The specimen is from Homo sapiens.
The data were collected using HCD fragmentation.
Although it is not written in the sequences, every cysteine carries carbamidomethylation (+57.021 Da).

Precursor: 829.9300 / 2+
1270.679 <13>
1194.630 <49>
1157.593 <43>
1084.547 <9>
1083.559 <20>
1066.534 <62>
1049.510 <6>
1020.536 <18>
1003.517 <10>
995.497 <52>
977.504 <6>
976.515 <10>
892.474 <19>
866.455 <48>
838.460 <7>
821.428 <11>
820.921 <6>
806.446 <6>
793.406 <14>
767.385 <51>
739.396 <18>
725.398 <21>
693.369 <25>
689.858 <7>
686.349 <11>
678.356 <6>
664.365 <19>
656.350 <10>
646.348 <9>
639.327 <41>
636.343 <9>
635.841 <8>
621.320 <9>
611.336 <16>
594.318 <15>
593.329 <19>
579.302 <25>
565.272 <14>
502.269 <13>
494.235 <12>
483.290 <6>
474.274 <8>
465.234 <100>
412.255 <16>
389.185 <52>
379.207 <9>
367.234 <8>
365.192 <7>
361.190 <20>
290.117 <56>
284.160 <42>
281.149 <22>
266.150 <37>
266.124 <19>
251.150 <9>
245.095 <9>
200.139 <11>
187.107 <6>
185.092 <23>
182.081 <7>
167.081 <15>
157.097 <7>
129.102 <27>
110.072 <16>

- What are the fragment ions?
  182.081 y1 +Y
281.149 y2 +V
465.234 y4 +PS
593.329 y5 +K
664.365 y6 +A
793.406 y7 +E
892.474 y8 +V
1020.536 y9 +Q
1157.593 y10 +H
579.302 y10++
1270.679 y11 +I
635.841 y11++
290.117 b3 +TGM
389.185 b4 +V
502.269 b5 +I
639.327 b6 +H
767.385 b7 +Q
866.455 b8 +V
995.497 b9 +E
1066.534 b10 +A
1194.630 b11 +K
646.348 b12++ +P
689.858 b13++ +S
739.396 b14++ +V
1003.517 y9-NH3
621.320 b6-H2O
1049.510 b10-NH3
361.190 a4
474.274 a5
611.336 a6
838.460 a8
820.921 prec-H2O++
157.097 internal-PS-CO
167.081 internal-PS-H2O
185.092 internal-PS
187.107 internal-SV
200.139 internal-AK
251.150 internal-IH
266.124 internal-HQ
266.150 internal-PSV-H2O
284.160 internal-PSV
365.192 internal-HQV
379.207 internal-IHQ
412.255 internal-KPSV
494.235 internal-HQVE
110.072 imm H
636.343 y11++ isotope
821.428 prec-H2O++ isotope

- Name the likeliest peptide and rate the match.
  {"TGMVIHQVEAKPSVY": "99%"}

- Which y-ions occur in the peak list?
  y1, y2, y4, y5, y6, y7, y8, y9, y10 and y11.